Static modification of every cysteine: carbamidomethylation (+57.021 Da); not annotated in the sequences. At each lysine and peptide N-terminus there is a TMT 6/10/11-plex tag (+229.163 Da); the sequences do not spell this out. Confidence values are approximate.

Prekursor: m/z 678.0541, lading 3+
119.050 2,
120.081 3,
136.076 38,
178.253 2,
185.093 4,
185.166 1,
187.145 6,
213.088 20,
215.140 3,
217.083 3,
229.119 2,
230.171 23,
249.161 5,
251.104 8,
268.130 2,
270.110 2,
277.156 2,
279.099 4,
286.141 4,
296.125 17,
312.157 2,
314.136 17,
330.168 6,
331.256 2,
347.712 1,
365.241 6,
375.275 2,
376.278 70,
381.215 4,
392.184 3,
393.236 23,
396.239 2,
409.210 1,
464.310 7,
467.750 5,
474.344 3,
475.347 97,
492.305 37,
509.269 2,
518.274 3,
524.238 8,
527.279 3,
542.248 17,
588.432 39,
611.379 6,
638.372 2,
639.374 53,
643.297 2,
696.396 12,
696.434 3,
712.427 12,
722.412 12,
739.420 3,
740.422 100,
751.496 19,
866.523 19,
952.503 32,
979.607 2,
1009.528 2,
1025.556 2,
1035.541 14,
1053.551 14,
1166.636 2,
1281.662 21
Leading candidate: YVFTPDTLDYLVK - 99%
Mods: only the fixed ones
Molecular formula: C92[13C]8H152N16[15N]2O26
Error: +3.5 ppm
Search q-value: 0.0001
Protein: DegV family protein (Dhaf_2746, B8FWG0)
Species: Desulfitobacterium hafniense
Measured neutral mass: 2031.140 Da
Order not shown by the fragments: P5-D6
Assigned peaks: 376.278 (y1), 475.347 (y2), 588.432 (y3), 751.496 (y4), 866.523 (y5), 979.607 (y6), 393.236 (b1), 492.305 (b2), 639.374 (b3), 740.422 (b4), 952.503 (b6), 1053.551 (b7), 1166.636 (b8), 1281.662 (b9), 722.412 (b4-H2O), 1035.541 (b7-H2O), 365.241 (a1), 464.310 (a2), 611.379 (a3), 712.427 (a4), 1025.556 (a7), 185.093 (int(PD-CO)), 187.145 (int(TL-CO)), 213.088 (int(PD)), 215.140 (int(TL)), 217.083 (int(DT)), 229.119 (int(LD)), 249.161 (int(YL-CO)), 251.104 (int(DY-CO)), 277.156 (int(YL)), 279.099 (int(DY)), 296.125 (int(TPD-H2O)), 312.157 (int(DTL-H2O)), 314.136 (int(TPD)), 330.168 (int(DTL)), 392.184 (int(LDY)), 542.248 (int(PDTLD)), 120.081 (Imm-F), 136.076 (Imm-Y), 230.171 (tag ion)

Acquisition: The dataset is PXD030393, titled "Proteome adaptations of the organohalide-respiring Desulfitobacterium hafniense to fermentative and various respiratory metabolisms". The sample was taken from Desulfitobacterium hafniense DCB-2. Conditions of this sample: strain: DCB-2; material: cells; extract: OFF-Gel peptide fraction; fraction: 01. Protein cleavage by trypsin. Peptides were fragmented with HCD and the spectra were recorded on Orbitrap Fusion Lumos.